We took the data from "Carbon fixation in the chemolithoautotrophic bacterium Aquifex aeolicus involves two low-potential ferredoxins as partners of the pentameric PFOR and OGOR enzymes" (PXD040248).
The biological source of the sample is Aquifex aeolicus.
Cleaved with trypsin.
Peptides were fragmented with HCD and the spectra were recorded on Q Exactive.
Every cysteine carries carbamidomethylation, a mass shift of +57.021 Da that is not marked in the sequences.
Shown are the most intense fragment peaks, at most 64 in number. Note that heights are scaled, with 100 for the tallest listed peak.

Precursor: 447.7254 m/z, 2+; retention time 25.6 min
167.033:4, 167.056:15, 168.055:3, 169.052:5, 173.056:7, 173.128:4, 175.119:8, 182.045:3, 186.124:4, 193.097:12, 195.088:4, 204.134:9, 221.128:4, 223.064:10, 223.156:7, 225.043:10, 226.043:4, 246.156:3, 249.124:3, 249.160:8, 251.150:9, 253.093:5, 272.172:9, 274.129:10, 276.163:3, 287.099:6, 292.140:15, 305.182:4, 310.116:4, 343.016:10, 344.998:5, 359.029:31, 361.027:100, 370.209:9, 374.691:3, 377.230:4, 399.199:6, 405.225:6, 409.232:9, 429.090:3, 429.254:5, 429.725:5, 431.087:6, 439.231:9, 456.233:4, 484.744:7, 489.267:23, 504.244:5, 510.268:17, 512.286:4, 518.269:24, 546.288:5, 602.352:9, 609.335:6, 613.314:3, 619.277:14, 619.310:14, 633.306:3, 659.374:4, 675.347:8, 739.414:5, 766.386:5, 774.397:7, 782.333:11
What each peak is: 175.119 (y1 +R), 276.163 (y2 +T), 518.269 (y5 +GAN), 619.310 (y6 +T), 766.386 (y7 +F), 619.277 (b7), 374.691 (y7-H2O++)
Suggested sequence: GAFTGANTR
Match confidence: strong
Modifications: none
Chemical formula: C37H59N13O13
Error: +0.8 ppm
Backbone bonds with an ion: 5 of 8
Neutral mass: 893.436 Da
Residues whose order the peaks leave open: G1-A2, G5-N7